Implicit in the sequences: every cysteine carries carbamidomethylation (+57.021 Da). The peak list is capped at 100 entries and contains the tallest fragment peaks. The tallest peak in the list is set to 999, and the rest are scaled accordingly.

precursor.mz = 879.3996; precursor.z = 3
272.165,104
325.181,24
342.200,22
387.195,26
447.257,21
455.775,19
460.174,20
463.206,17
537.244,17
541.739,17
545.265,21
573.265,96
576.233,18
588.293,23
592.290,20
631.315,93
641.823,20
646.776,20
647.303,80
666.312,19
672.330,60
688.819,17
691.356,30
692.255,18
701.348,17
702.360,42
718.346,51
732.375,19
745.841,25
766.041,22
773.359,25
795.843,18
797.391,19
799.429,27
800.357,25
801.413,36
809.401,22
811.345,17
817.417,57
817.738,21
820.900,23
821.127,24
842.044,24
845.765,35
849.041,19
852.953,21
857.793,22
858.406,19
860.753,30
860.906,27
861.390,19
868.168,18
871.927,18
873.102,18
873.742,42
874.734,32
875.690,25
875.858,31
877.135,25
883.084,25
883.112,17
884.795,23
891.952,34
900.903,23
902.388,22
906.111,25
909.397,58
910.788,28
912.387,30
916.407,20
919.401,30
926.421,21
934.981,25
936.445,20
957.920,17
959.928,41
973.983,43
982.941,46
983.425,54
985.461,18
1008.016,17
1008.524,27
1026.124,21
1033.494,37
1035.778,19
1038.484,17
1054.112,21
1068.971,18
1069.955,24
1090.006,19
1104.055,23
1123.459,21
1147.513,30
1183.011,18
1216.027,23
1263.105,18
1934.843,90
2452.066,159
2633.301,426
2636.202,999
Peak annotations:
387.20,y3
718.35,y6
817.42,y7
688.82,y12^2+
860.91,y15^2+
982.94,y17^2+
2452.07,y21
573.27,b5
672.33,b6
916.41,b8
745.84,b13^2+
959.93,b17^2+
1068.97,b19^2+
1183.01,b21^2+
799.43,y7-H2O
873.74,prec-NH3^3+
2636.20,prec
Suggested sequence: IACDLVDEGMRTEEEAVAM[+15.9949]IDPR
Confidence: 98%
PTMs: oxidation on M19; Elemental formula: C107H178N30O41S3; Theoretical neutral mass: 2635.1928 Da; Precursor mass error: -6.0 ppm; Explained intensity: 39%; Bonds covered: 11 of 22; Precursor neutral mass: 2635.177 Da; Stretches of unproven order: I1-A2, C3-L5, D7-E8, G9-R11, T12-E13, E14-A16, A18-M19, P22-R23

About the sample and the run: The digesting enzyme was trypsin.